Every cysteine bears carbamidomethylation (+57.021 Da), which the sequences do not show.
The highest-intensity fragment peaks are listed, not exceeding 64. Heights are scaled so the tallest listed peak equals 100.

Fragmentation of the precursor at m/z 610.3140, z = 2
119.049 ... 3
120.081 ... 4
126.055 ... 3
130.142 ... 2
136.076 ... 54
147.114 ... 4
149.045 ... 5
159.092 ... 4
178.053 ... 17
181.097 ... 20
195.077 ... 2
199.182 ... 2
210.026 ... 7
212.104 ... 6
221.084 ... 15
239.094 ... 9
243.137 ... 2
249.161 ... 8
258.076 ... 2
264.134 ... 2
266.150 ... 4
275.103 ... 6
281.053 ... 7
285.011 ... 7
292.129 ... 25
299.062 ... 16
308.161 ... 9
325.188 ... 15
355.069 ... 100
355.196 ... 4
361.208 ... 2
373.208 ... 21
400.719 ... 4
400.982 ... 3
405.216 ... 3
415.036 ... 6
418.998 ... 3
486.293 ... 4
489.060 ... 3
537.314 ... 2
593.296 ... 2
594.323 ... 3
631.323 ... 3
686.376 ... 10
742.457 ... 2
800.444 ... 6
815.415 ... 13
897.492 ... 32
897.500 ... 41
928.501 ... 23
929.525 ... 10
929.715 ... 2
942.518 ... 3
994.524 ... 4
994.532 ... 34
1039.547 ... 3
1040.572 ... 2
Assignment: YQLEAELPEK (0.99)
Calculated mass: 1218.6132 Da; Precursor error: +0.2 ppm; Share of listed intensity explained: 29%; Bond coverage: 6 of 9; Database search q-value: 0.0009; From protein: Plakophilin-2 (PKP2, Q99959); Protein positions: 616-625
Assignments:
- y(1), 147.114
- y(3), 373.208
- y(4), 486.293
- y(6), 686.376
- y(7), 815.415
- y(8), 928.501
- b(2), 292.129
- b(3), 405.216
- y(3)-H2O, 355.196
- y(9)-NH3, 1039.547
- b(2)-NH3, 275.103
- a(2), 264.134
- Y immonium, 136.076

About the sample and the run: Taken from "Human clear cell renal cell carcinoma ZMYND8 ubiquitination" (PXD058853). Organism of origin: Homo sapiens. Sample conditions: strain: HEK293T; material: cell lysate immunoprecipitate; genotype: overexpression of tagged ZMYND8, ubiquitin and SPOP. The proteins underwent trypsin digestion. Which instrument? LTQ Orbitrap Elite. Fragments with a clear isotope pattern were recalculated as singly charged ions.